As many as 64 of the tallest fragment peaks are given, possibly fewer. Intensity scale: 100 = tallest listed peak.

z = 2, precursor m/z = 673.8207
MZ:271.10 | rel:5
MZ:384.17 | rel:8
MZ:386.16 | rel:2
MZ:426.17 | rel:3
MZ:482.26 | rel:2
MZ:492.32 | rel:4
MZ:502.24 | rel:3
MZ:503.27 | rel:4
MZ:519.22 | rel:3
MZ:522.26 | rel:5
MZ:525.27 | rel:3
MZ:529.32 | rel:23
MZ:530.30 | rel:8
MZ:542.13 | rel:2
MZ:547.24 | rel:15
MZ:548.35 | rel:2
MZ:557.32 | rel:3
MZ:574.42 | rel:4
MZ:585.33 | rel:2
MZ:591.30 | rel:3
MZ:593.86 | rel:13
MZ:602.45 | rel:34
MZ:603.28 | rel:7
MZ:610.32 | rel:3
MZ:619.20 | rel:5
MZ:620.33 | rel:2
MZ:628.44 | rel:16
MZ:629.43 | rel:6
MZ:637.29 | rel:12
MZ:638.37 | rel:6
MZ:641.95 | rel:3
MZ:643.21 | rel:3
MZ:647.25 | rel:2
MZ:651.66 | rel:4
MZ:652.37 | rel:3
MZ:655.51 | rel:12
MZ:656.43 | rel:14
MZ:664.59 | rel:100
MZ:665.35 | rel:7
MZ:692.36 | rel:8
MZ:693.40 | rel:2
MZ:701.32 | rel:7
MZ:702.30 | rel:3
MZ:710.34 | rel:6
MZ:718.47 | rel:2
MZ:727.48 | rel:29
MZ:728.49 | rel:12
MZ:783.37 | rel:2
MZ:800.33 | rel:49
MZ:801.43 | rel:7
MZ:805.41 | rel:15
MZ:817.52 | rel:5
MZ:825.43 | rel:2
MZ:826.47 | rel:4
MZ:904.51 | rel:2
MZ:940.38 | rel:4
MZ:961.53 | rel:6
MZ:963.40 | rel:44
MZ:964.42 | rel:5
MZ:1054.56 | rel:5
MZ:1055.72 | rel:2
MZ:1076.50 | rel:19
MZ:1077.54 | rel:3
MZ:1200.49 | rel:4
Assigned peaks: parent-H2O²⁺ (664.59) | y6 (800.33) | y7 (963.40) | b5-H2O (529.32) | y8 (1076.50) | b5 (547.24) | y9-H2O²⁺ (593.86) | y5 (637.29) | b5-H2O M+1 (530.30) | b4 (384.17) | b6-H2O (692.36) | y6 M+1 (801.43) | b6 (710.34) | b3 (271.10) | y4 (522.26) | y5-H2O (619.20) | y7 M+1 (964.42) | b8 (940.38) | b10 (1200.49) | y8 M+1 (1077.54) | y6-NH3 (783.37) | b7 (825.43) | b5 M+1 (548.35) | y7²⁺ (482.26)
Likeliest peptide: AAQLYYDDM(ox)LK
Confidence in the match: very strong
Alternative assignments: n/a
Molecular formula: C60H91N13O20S | Calculated mass: 1345.6224 Da | Error: +3.3 ppm | Intensity explained: 58% | Protein match: Metal-dependent carboxypeptidase (SAMN02745229_03509, A0A1M6DD44) | Protein's organism: Butyrivibrio fibrisolvens | Neutral mass: 1345.627 Da

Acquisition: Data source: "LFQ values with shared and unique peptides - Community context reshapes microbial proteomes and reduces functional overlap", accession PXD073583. Sample details: medium: YCFA medium. Cleaved with trypsin. Fragmented by CID. Fragments were measured at unit resolution, so match them within 0.5 m/z.